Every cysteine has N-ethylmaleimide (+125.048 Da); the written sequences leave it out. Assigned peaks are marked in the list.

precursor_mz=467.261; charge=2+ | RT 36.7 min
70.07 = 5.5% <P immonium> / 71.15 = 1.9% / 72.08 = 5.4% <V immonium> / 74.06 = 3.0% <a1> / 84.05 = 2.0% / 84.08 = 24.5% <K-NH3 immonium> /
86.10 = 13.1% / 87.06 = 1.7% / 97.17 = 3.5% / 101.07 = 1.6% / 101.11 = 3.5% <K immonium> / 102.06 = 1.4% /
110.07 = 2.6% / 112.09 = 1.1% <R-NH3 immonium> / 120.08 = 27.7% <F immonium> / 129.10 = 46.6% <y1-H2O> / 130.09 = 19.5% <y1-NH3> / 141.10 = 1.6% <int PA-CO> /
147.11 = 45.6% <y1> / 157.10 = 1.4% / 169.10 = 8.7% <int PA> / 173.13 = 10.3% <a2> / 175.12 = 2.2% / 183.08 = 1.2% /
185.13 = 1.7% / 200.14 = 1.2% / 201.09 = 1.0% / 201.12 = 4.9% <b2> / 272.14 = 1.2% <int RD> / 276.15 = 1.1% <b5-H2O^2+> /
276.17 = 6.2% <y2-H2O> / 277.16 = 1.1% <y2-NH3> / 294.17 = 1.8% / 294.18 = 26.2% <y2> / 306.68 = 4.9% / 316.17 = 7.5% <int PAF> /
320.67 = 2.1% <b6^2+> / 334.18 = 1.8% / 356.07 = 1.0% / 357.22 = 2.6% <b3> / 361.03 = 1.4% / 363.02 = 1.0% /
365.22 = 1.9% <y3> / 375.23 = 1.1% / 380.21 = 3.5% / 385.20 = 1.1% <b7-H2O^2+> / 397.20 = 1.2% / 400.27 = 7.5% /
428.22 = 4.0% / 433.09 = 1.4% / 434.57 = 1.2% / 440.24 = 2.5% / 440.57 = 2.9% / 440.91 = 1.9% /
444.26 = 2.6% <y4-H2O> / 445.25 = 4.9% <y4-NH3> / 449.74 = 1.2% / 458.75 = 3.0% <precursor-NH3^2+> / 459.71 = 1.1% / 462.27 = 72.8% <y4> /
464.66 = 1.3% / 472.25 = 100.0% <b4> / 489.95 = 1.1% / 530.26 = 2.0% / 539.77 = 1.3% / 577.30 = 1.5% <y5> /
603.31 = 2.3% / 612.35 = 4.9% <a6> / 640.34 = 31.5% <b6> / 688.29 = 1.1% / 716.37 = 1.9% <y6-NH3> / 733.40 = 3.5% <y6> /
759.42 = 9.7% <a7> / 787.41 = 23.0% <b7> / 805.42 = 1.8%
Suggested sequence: TVRDPAFK [99%]
Molecular formula: C42H68N12O12
Theoretical neutral mass: 932.5080 Da
Share of listed intensity explained: 85%
Bond coverage: 6 of 7
From protein: N-terminal kinase-like protein (yata, Q9VAH7)
Location: 521-528
Stretches of unproven order: T1-V2

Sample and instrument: Taxon: Drosophila melanogaster. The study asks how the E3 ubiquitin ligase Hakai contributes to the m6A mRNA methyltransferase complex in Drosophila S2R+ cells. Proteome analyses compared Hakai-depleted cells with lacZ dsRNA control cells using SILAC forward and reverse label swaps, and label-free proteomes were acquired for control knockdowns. The sample was digested using trypsin. The fragmentation method was HCD, and the measurements were made on Q Exactive Plus.